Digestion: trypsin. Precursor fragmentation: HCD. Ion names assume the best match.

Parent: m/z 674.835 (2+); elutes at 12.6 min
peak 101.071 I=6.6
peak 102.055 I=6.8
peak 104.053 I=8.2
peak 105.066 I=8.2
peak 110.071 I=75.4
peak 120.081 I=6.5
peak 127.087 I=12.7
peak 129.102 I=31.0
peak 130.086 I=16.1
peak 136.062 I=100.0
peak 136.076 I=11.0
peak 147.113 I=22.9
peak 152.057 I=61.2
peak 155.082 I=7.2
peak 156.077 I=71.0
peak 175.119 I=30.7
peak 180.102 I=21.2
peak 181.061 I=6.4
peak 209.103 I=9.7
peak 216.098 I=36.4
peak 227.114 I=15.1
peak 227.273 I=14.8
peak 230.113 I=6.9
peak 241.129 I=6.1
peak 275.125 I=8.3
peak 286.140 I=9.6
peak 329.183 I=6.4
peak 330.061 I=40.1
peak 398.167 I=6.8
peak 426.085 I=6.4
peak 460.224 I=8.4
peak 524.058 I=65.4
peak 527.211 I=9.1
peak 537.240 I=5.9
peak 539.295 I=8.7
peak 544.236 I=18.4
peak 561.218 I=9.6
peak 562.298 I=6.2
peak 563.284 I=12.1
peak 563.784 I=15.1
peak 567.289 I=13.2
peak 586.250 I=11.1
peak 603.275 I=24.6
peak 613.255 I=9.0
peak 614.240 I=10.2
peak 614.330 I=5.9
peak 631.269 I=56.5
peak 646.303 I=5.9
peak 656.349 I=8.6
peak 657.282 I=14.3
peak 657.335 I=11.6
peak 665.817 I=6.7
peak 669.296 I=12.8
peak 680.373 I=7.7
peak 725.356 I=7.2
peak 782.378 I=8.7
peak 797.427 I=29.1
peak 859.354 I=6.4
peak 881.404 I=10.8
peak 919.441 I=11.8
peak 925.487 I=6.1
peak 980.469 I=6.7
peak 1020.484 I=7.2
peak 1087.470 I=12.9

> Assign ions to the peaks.
* 156.08 = y1+ +H
* 227.11 = y2+ +A
* 669.30 = y7+
* 782.38 = y8+ +I
* 919.44 = y9+ +H
* 460.22 = y9++
* 1020.48 = y10+ +T
* 216.10 = b2+ +SQ
* 329.18 = b3+ +L
* 567.29 = b5+ +TH
* 680.37 = b6+ +I
* 209.10 = y2-H2O+
* 537.24 = y6-H2O+
* 539.30 = a5+
* 101.07 = Q immonium
* 102.06 = E immonium
* 110.07 = H immonium

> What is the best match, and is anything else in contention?
#1 SQLTHINAAGEAH	almost certain, 99%